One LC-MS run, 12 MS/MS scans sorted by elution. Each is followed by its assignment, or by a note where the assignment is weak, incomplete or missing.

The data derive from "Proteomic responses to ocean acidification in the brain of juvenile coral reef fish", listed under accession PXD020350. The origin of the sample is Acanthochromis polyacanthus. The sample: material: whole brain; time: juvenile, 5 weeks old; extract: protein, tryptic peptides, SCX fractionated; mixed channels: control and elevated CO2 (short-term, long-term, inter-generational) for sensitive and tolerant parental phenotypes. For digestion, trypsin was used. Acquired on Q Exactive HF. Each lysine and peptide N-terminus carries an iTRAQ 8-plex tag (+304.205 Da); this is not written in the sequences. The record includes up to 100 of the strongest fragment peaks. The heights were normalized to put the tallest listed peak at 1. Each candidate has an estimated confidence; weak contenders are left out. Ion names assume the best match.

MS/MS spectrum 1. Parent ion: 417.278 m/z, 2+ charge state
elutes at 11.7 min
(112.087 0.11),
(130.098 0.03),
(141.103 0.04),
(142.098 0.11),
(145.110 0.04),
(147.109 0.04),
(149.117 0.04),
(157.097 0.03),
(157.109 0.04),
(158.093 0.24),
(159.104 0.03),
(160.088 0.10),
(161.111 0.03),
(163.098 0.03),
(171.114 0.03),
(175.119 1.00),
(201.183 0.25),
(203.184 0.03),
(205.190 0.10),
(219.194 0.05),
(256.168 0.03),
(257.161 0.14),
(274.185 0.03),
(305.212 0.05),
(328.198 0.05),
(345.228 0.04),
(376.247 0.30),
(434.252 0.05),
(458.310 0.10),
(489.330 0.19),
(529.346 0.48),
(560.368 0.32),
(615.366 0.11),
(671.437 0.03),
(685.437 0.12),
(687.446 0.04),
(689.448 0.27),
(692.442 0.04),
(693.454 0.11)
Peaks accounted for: none
Candidate sequences: no reliable match

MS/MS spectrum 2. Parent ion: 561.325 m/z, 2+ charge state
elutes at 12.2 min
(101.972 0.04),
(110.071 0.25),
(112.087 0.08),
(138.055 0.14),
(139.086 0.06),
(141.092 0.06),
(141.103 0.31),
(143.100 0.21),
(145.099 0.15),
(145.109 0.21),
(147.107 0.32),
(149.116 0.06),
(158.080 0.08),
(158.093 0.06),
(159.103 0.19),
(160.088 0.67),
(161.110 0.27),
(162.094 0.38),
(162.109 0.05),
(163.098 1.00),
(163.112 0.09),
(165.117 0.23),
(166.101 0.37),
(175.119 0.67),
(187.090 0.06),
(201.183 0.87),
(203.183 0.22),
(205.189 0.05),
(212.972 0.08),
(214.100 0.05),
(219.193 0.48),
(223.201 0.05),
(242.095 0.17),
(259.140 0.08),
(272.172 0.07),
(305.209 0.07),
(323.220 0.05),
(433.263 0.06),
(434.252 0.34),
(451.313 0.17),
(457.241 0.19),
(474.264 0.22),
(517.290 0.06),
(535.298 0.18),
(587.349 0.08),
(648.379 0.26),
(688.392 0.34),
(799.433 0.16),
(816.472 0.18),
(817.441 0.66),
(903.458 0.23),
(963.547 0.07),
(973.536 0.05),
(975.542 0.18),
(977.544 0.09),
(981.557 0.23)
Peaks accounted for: [(175.119, "y1"), (474.264, "y4"), (587.349, "y5"), (688.392, "y6"), (434.252, "b1"), (535.298, "b2"), (648.379, "b3"), (158.093, "y1-NH3"), (259.140, "y2-NH3"), (457.241, "y4-NH3"), (517.290, "b2-H2O"), (112.087, "immonium R-NH3"), (305.209, "intact tag")]
Candidate sequences:
1) ETLPTTR - 65%
2) something unlisted - 35%

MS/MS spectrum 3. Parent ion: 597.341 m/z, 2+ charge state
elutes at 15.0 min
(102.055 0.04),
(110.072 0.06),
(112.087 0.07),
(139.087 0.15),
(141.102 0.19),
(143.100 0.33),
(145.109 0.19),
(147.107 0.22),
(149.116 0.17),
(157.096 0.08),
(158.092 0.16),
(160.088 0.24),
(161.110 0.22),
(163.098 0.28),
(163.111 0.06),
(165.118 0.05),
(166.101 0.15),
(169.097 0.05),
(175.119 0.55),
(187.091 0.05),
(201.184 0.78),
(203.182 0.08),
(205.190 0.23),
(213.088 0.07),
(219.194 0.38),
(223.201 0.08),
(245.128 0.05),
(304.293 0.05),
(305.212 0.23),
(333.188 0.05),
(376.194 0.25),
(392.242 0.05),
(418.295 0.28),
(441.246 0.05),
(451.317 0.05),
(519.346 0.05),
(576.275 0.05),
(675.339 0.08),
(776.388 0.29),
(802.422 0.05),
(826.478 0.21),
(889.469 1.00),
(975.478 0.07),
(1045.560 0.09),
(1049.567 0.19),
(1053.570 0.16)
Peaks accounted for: [(175.119, "y1"), (376.194, "y4"), (576.275, "y6"), (675.339, "y7"), (776.388, "y8"), (418.295, "b1"), (519.346, "b2"), (158.092, "y1-NH3"), (102.055, "immonium E"), (112.087, "immonium R-NH3"), (305.212, "intact tag")]
Candidate sequences:
1) LTVAEGSGR - 80%
2) something unlisted - 20%

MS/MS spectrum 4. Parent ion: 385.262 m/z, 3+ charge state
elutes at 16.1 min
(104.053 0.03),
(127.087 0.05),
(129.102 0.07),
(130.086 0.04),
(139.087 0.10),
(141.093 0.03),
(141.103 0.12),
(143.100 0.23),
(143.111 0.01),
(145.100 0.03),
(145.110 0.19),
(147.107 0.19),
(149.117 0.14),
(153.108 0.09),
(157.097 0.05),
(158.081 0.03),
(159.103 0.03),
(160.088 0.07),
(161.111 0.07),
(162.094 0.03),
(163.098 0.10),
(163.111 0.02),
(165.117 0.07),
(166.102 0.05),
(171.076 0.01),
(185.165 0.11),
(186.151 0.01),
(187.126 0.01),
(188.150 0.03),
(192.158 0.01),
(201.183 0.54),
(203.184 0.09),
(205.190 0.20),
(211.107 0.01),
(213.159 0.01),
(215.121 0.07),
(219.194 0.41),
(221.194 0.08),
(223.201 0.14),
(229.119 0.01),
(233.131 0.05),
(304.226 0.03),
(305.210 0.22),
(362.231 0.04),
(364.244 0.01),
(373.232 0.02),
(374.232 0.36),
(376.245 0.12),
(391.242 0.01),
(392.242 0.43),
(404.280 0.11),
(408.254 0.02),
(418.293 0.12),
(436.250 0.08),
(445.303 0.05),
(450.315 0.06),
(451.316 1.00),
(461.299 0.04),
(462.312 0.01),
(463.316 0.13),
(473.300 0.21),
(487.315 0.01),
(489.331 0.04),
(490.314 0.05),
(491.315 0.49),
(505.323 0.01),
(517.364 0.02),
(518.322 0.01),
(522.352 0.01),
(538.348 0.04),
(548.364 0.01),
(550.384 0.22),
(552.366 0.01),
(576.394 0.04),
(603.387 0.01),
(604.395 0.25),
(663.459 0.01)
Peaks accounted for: none
Candidate sequences: no reliable match

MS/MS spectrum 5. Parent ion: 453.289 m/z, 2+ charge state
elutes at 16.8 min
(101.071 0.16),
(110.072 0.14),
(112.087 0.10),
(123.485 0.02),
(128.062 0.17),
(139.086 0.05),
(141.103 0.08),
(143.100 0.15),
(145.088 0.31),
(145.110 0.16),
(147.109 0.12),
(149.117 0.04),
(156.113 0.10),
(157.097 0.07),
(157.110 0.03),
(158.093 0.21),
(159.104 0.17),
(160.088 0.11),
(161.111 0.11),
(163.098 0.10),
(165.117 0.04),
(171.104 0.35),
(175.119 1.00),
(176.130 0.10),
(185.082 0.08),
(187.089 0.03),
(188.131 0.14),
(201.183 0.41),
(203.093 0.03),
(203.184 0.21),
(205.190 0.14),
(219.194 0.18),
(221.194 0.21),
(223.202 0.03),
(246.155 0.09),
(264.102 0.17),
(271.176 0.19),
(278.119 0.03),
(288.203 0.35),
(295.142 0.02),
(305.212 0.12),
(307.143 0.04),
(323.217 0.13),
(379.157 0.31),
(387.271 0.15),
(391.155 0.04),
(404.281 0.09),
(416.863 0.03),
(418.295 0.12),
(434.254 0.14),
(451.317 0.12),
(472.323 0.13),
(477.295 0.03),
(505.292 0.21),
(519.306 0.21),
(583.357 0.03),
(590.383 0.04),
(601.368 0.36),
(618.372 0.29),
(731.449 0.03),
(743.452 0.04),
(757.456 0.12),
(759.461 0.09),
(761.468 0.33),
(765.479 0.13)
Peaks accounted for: none
Candidate sequences: no reliable match

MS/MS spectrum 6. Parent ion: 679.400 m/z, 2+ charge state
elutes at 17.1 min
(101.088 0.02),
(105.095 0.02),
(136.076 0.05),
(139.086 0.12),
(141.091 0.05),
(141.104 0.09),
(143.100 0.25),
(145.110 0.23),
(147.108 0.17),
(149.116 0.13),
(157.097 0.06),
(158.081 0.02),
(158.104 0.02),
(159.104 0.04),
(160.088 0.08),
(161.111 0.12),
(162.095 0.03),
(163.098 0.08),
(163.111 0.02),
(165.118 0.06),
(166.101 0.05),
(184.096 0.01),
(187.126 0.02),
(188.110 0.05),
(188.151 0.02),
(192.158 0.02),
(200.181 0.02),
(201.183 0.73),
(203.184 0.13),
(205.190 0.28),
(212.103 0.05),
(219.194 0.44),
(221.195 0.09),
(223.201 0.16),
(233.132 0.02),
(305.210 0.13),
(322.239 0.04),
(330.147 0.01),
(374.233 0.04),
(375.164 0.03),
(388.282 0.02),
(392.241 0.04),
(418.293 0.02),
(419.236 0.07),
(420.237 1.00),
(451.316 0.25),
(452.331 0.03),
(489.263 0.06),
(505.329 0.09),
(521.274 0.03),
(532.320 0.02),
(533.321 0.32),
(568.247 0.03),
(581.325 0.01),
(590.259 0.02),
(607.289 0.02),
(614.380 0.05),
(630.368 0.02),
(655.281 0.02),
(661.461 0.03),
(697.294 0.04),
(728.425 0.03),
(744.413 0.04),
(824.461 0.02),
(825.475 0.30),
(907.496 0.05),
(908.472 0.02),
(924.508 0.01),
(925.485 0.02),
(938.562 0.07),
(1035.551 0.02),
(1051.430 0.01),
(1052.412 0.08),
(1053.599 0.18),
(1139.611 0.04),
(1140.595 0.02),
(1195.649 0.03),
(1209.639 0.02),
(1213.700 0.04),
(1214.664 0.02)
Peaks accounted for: none
Candidate sequences: no peptide assigned

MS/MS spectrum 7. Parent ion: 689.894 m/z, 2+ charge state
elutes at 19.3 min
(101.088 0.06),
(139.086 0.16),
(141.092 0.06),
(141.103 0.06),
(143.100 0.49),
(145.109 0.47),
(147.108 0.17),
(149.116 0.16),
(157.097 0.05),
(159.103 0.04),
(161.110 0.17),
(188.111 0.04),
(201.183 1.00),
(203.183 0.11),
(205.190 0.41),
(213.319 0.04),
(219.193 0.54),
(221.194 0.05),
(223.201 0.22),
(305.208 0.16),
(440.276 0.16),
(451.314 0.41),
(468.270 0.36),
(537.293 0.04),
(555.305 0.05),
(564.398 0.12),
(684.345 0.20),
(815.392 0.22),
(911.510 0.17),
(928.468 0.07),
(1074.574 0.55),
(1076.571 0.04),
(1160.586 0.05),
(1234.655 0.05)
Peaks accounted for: none
Candidate sequences: unassigned

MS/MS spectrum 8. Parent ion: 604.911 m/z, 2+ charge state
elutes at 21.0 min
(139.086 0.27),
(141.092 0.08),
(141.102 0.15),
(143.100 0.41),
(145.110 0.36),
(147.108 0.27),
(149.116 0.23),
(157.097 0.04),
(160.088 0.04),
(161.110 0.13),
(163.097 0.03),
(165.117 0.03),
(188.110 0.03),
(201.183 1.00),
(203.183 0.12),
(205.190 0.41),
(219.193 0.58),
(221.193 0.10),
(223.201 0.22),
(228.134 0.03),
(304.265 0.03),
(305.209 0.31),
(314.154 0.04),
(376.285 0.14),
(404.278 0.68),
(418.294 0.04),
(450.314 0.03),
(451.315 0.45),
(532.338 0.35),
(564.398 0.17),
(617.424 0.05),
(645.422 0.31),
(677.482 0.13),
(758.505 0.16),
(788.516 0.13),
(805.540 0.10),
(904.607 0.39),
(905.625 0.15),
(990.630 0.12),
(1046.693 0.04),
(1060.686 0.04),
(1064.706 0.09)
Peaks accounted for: none
Candidate sequences: no peptide assigned

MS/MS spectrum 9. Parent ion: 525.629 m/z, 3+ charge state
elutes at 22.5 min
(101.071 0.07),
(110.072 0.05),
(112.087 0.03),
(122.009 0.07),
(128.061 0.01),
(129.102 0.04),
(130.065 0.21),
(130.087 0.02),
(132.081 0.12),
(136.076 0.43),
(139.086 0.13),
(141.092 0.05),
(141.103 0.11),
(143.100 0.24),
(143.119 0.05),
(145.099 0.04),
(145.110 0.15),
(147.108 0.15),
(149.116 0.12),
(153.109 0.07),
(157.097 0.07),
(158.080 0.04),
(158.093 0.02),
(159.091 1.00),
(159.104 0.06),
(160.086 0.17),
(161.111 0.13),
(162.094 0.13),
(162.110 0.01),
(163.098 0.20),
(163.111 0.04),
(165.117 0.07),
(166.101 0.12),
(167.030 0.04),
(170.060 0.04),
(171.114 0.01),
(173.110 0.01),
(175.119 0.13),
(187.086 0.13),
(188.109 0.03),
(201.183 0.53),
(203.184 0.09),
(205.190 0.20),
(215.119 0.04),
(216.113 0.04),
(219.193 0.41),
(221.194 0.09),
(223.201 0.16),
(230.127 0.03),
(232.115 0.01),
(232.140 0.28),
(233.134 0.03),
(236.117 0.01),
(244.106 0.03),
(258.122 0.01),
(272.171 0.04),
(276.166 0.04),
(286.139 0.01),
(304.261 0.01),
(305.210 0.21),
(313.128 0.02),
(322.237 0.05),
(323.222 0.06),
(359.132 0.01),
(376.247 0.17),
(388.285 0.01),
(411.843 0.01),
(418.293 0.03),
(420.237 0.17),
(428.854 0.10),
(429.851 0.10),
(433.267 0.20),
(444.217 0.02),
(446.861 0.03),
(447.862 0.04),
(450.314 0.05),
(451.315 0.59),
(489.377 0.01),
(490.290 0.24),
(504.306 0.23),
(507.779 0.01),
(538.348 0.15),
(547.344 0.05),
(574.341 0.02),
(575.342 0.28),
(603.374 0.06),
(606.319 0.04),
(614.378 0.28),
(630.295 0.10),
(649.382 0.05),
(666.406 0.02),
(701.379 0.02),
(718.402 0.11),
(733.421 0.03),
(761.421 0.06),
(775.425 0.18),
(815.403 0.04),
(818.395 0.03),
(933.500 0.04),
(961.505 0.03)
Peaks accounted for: [(451.315, "y1"), (614.378, "y2"), (433.267, "b1"), (490.290, "b2"), (603.374, "b3"), (718.402, "b4"), (775.425, "b5"), (961.505, "b6"), (701.379, "b4-NH3"), (933.500, "a6"), (286.139, "int GID"), (359.132, "int DGW"), (101.071, "immonium Q"), (136.076, "immonium Y"), (159.091, "immonium W"), (305.210, "intact tag")]
Candidate sequences:
1) QGIDGWYK - 95%
Backbone bonds with an ion: 7 of 7
Order taken from the database: none

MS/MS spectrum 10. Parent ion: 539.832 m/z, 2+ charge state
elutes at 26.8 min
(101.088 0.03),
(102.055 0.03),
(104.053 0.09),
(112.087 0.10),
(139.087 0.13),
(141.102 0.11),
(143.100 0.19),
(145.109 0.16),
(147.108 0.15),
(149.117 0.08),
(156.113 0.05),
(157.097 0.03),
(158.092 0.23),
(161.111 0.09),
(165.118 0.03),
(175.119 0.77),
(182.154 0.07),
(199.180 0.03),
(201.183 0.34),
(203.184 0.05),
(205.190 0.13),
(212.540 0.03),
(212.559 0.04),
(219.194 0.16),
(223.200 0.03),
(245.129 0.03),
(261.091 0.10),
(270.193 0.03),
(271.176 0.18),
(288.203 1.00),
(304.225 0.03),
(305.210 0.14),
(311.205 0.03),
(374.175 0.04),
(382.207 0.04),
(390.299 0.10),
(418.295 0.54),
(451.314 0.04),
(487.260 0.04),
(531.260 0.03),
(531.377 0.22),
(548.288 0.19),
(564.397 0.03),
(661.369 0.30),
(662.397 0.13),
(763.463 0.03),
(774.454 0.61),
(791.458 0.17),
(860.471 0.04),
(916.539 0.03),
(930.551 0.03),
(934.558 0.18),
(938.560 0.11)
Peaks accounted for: none
Candidate sequences: no reliable match

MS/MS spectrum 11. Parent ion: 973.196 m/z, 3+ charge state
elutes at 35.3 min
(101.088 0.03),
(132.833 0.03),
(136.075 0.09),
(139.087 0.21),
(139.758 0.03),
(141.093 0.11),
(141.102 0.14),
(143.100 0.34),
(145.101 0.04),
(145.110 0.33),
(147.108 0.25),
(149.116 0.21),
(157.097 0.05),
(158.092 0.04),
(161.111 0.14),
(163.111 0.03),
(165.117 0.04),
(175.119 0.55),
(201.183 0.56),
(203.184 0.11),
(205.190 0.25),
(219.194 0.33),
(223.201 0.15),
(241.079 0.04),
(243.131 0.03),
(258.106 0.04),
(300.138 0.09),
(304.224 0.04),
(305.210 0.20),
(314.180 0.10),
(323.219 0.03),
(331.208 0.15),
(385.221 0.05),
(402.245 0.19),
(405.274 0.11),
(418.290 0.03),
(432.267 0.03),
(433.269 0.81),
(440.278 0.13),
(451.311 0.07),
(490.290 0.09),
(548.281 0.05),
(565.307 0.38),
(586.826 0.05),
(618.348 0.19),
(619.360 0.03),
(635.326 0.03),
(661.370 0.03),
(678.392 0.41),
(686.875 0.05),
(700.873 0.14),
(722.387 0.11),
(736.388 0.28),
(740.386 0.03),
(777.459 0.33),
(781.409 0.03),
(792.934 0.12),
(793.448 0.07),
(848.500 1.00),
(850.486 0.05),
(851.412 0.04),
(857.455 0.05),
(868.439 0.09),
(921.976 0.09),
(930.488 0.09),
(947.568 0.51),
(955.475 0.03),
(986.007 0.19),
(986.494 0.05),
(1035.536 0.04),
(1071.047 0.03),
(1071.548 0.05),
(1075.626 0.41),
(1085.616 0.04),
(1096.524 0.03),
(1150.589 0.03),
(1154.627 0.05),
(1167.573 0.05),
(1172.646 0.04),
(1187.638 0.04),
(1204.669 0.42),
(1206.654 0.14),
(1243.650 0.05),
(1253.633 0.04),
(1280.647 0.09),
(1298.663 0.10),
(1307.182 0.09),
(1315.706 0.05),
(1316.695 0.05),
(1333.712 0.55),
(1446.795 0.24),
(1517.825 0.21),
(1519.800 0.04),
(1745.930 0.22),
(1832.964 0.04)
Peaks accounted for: none
Candidate sequences: unidentified

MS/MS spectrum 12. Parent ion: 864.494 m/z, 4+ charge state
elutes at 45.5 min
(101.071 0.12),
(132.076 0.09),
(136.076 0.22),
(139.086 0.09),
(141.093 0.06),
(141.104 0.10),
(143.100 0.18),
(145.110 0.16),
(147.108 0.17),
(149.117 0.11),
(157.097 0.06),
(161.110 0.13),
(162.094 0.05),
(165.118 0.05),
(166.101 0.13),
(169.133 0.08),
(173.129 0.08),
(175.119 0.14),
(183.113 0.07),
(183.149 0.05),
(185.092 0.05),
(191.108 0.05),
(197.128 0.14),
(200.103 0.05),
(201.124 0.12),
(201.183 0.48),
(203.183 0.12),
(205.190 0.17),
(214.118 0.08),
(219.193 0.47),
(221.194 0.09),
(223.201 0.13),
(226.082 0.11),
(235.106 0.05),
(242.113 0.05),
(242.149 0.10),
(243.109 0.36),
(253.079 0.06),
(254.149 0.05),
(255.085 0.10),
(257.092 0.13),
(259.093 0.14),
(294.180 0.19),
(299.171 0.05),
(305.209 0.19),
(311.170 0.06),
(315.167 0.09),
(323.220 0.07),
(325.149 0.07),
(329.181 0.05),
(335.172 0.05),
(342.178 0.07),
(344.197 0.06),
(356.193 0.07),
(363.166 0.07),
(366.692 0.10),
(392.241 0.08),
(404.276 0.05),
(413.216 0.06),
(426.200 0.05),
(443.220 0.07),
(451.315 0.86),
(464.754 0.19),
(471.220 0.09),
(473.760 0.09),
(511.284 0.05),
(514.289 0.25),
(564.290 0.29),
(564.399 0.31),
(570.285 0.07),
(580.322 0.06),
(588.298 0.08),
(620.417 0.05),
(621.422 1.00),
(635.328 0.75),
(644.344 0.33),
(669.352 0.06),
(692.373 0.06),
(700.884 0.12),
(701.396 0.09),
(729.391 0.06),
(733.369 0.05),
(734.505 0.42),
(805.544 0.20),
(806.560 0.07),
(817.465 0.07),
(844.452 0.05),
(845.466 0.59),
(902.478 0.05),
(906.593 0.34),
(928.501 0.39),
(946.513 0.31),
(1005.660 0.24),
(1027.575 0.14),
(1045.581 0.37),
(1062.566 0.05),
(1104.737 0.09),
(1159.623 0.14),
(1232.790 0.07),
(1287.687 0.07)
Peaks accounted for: none
Candidate sequences: unassigned
Several fragments fit a peptide of similar m/z: SGDAPITVNQLGAAYVSATTGAVVTALGLK/4 at m/z 864.24, with y1 451.315, b3 564.290, y2 564.399, y3 621.422, b4 635.328, y4 734.505, y5 805.544, b6 845.466, y6 906.593, b7 946.513, y7 1005.660, b8 1045.581, b9 1159.623, y10 1232.790, b10 1287.687